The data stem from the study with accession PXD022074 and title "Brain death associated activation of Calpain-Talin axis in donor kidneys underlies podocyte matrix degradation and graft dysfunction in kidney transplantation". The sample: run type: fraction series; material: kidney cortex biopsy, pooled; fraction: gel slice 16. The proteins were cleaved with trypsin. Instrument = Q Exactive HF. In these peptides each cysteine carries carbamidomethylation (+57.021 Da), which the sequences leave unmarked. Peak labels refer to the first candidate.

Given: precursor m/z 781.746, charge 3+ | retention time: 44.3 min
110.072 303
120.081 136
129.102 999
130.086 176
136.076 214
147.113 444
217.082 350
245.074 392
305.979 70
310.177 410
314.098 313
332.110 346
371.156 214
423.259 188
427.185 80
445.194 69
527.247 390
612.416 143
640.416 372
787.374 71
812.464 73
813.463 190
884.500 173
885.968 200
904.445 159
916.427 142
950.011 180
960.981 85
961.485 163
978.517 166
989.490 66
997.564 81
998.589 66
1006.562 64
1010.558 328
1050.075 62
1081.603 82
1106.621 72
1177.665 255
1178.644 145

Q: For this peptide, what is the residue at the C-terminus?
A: Lysine, written K.

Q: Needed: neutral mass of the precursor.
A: Taking the proton mass 1.00728 off the m/z and then multiplying by 3 gives 2342.216 Da.

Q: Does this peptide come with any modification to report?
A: No reportable modification.

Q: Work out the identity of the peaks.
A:
147.113: y1 +K
310.177: y2 +Y
423.259: y3 +L
978.517: y8
1106.621: y9 +K
1177.665: y10 +A
885.968: y15^2+
950.011: y16^2+ +K
1006.562: y17^2+ +L
1050.075: y18^2+ +S
245.074: b2 +DE
332.110: b3 +S
445.194: b4 +L
787.374: b7 +KVD
916.427: b8 +E
527.247: b9^2+ +H
904.445: b16^2+
960.981: b17^2+ +I
129.102: y1-H2O
130.086: y1-NH3
961.485: y8-NH3
997.564: y17-H2O^2+
314.098: b3-H2O
427.185: b4-H2O
217.082: a2
110.072: H immonium
136.076: Y immonium

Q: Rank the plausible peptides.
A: DESLKVDEHLAKQDAQILYK (secure)

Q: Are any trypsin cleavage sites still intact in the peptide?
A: Number missed: 2, directly after K5 and K12.

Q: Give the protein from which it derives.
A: Annexin A3 (ANXA3, P12429), residues 165 to 184.

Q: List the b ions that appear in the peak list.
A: b2, b3, b4, b7, b8, b9, b16 and b17.

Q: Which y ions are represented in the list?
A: y1, y2, y3, y8, y9, y10, y15, y16, y17 and y18.